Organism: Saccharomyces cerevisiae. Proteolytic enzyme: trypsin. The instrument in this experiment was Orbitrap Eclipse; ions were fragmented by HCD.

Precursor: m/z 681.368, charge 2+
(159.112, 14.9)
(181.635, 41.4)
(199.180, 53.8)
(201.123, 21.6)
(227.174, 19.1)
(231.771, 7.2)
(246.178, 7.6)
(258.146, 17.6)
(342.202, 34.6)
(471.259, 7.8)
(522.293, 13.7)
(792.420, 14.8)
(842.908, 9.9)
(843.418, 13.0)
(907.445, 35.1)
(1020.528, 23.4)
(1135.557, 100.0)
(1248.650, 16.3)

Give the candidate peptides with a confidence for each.
* ILDIDNGVFEVK (confidence 99%)

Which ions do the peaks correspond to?
a2 at 199.180 | b2 at 227.174 | y2 at 246.178 | b3 at 342.202 | y4 at 522.293 | y7 at 792.420 | y8 at 907.445 | y9 at 1020.528 | y10 at 1135.557 | y11 at 1248.650

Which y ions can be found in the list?
y2, y4, y7, y8, y9, y10 and y11.